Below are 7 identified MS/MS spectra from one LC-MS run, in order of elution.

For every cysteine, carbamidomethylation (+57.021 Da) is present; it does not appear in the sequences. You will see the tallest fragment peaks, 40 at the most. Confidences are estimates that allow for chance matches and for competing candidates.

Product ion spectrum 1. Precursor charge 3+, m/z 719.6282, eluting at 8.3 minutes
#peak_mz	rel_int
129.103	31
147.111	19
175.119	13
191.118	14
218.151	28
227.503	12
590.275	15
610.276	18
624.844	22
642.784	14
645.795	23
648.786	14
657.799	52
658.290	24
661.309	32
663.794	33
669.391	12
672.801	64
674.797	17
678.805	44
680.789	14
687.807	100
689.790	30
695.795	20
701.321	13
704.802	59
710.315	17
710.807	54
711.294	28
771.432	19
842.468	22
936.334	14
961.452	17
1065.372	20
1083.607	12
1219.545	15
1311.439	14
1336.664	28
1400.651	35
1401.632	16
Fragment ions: 147.11 -> y1 +K | 218.15 -> y2 +A | 590.28 -> y6 | 661.31 -> y7 +A | 961.45 -> y10 +DGK | 936.33 -> b9 | 1065.37 -> b10 +E | 1311.44 -> b12 +MD | 129.10 -> y1-H2O
Proposed peptide: KGASDCSDDEMDGKADGAEAK [90%]

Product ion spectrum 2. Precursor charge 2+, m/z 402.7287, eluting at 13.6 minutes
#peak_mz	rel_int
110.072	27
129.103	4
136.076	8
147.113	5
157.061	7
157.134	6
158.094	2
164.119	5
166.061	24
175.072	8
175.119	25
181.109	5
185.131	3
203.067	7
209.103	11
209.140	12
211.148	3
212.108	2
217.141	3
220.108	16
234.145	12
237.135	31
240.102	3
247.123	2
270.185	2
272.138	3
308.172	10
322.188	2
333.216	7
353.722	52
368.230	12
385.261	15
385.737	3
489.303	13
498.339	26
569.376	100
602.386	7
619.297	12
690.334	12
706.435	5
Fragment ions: 147.11 -> y1 +K | 234.15 -> y2 +S | 333.22 -> y3 +V | 489.30 -> y5 +GV | 602.39 -> y6 +L | 203.07 -> b2 +SD | 129.10 -> y1-H2O | 175.07 -> a2
Proposed peptide: SDLGVVSK [90%]
Probable co-eluting peptide: VHAIPLR (2+), giving 175.12 -> y1 | 237.14 -> b2 | 308.17 -> b3 | 498.34 -> y4 | 569.38 -> y5 | 706.44 -> y6

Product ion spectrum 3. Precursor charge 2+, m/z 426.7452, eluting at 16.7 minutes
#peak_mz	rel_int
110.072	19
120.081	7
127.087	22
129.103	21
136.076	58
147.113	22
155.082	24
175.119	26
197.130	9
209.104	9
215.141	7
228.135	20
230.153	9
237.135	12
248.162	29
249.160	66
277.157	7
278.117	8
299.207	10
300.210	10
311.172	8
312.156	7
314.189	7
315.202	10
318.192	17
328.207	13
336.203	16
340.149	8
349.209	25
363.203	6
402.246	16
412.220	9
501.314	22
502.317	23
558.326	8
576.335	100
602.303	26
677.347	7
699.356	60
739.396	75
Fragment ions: 147.11 -> y1 +K | 248.16 -> y2 +T | 349.21 -> y3 +T | 576.34 -> y6 +GGL | 739.40 -> y7 +Y | 277.16 -> b2 +IY | 129.10 -> y1-H2O | 230.15 -> y2-H2O | 558.33 -> y6-H2O | 249.16 -> a2 | 197.13 -> int. LT-H2O | 215.14 -> int. LT | 228.14 -> int. GGL | 278.12 -> int. YGG | 136.08 -> immonium Y
Proposed peptide: IYGGLTTK [99%]

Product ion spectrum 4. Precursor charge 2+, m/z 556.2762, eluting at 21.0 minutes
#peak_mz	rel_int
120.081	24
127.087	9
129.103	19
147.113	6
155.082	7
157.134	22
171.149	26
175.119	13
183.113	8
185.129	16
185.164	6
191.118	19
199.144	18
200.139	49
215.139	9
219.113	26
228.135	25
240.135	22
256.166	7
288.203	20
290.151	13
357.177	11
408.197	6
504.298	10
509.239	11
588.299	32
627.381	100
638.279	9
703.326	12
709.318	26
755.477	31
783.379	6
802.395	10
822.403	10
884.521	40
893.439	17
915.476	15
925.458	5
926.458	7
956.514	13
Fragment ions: 147.11 -> y1 +K | 509.24 -> y4 +TCT | 638.28 -> y5 +E | 709.32 -> y6 +A | 822.40 -> y7 +L | 893.44 -> y8 +A | 219.11 -> b2 +FA | 290.15 -> b3 +A | 129.10 -> y1-H2O | 191.12 -> a2 | 256.17 -> int. AAL | 120.08 -> immonium F
Proposed peptide: FAALAETCTK [99%]
Probable co-eluting peptide: NLEKPIELR (2+), giving 175.12 -> y1 | 228.14 -> b2 | 288.20 -> y2 | 357.18 -> b3 | 627.38 -> y5 | 755.48 -> y6 | 884.52 -> y7

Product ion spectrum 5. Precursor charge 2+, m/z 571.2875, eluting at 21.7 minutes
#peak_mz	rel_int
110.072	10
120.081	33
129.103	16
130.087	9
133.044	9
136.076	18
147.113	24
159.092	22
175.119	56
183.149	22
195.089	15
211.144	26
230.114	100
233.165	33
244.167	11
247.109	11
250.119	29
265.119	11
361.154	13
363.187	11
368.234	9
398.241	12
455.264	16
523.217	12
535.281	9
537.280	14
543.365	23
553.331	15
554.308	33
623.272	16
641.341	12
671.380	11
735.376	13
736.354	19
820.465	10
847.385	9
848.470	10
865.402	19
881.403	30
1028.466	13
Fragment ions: 147.11 -> y1 +K | 363.19 -> y3 +ES | 523.22 -> y4 +C | 881.40 -> y8 | 1028.47 -> y9 +F | 129.10 -> y1-H2O | 130.09 -> y1-NH3 | 233.17 -> a2 | 120.08 -> immonium F | 133.04 -> immonium C(cam)
Proposed peptide: LFSTAVCESK [90%]

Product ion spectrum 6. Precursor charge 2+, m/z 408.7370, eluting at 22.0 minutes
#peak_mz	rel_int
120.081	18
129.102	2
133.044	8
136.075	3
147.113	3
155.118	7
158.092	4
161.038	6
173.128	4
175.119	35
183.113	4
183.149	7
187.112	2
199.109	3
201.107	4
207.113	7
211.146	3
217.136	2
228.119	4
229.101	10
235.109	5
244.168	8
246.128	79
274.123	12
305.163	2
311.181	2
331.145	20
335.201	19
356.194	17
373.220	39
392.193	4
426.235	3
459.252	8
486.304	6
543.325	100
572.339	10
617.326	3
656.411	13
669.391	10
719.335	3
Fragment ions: 147.11 -> y1 +K | 244.17 -> y2 +P | 459.25 -> y4 +NT | 572.34 -> y5 +I | 669.39 -> y6 +P | 335.20 -> y6^2 | 129.10 -> y1-H2O | 217.14 -> a2 | 120.08 -> immonium F
Proposed peptide: FPINTPK [99%]
Probable co-eluting peptide: CLGIPTR (2+), giving 175.12 -> y1 | 274.12 -> b2 | 331.15 -> b3 | 373.22 -> y3 | 486.30 -> y4 | 543.33 -> y5 | 656.41 -> y6

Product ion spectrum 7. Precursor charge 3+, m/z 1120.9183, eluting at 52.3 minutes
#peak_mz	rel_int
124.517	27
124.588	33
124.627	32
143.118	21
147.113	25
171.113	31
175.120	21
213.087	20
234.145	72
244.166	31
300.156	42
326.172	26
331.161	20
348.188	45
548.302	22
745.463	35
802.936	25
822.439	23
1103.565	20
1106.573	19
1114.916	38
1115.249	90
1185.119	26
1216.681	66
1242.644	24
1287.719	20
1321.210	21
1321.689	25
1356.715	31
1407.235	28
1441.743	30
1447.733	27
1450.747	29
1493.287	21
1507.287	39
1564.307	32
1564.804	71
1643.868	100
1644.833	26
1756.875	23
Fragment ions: 147.11 -> y1 +K | 234.15 -> y2 +S | 348.19 -> y3 +N | 548.30 -> y5 +SL | 802.94 -> y15^2 | 171.11 -> b2 +GI | 300.16 -> b3 +E | 1441.74 -> b13 | 1756.88 -> b16 +LSD | 1185.12 -> b21^2 | 1356.72 -> b25^2 | 1407.24 -> b26^2 +T | 1450.75 -> b27^2 +S | 1507.29 -> b28^2 +L | 1564.31 -> b29^2 +N | 331.16 -> y3-NH3 | 1643.87 -> y30-NH3^2 | 143.12 -> a2 | 1114.92 -> precursor-H2O^3 | 1115.25 -> precursor-NH3^3 | 326.17 -> int. PVE | 1564.80 -> b29^2 iso1
Proposed peptide: GIEILTDMSRPVELSDRETLLNSAATSLNSK [90%]

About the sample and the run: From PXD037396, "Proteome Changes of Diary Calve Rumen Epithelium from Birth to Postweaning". Taxonomy: Bos taurus. Sample details: strain: Holstein; material: rumen epithelium. The protease used was trypsin. Precursors were fragmented using HCD; instrument: Q Exactive HF.